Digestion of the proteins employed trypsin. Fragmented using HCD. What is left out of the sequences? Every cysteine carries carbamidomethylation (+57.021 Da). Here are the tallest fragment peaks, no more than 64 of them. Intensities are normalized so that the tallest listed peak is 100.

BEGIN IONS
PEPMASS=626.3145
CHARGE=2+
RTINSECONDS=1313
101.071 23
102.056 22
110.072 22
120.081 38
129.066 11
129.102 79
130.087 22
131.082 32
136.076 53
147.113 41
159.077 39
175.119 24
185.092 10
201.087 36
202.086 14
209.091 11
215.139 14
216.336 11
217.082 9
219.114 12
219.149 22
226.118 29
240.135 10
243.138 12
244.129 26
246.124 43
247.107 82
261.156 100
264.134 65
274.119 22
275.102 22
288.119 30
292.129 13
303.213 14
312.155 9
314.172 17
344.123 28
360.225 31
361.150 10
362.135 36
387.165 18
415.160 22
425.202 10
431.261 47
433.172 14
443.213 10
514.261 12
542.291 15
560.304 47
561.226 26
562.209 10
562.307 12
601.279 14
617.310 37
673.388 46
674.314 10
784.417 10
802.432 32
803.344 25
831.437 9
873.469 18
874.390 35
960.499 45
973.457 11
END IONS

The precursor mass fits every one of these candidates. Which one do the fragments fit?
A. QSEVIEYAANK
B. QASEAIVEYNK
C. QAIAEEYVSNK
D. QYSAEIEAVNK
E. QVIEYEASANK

Selected: D, QYSAEIEAVNK. Matching b and y ions: 2 for A, 2 for B, 2 for C, 10 for D and 2 for E.

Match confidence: 0.99
Explained peaks: 101.071 is a1; 102.056 is Imm-E; 129.102 is y1-H2O; 130.087 is y1-NH3; 131.082 is int SA-CO; 136.076 is Imm-Y; 147.113 is y1; 159.077 is int SA; 201.087 is int AE; 244.129 is y2-NH3; 261.156 is y2; 264.134 is a2; 274.119 is b2-H2O; 275.102 is b2-NH3; 288.119 is int SAE; 292.129 is b2; 314.172 is int AEI; 360.225 is y3; 361.150 is b3-H2O; 362.135 is b3-NH3; 431.261 is y4; 433.172 is b4-NH3; 443.213 is int AEIE; 542.291 is y5-H2O; 560.304 is y5; 561.226 is b5-H2O; 562.209 is b5-NH3; 617.310 is parent-H2O++; 673.388 is y6; 674.314 is b6-H2O; 784.417 is y7-H2O; 802.432 is y7; 873.469 is y8; 874.390 is b8-H2O; 960.499 is y9; 973.457 is b9-H2O